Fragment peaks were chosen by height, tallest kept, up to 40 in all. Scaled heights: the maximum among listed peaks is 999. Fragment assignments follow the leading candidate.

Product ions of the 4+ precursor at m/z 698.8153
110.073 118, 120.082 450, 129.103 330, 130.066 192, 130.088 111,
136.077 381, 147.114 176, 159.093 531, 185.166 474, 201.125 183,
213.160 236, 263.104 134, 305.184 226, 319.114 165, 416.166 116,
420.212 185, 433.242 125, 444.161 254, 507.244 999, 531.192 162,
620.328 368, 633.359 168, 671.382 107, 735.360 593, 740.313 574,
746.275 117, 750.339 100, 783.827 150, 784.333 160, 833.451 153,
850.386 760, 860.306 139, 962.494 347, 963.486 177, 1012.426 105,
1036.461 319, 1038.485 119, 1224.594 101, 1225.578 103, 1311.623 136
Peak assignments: {"120.082": "Imm-F", "129.103": "y1-H2O", "130.088": "y1-NH3", "136.077": "Imm-Y", "147.114": "y1", "159.093": "Imm-W", "201.125": "y2-NH3", "263.104": "internal FD", "305.184": "y3", "420.212": "y4", "507.244": "y5", "620.328": "y6", "735.360": "y7", "850.386": "y8", "1036.461": "y9"}
ID: [+43.0058]-EQILKAEYEFDSPYWDDISDSAK (90%)
Mods: carbamylation on the N-terminus; Monoisotopic mass: 2791.2501 Da; Intensity explained: 56%

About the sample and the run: The sample was obtained from Homo sapiens. Fragmentation used: HCD.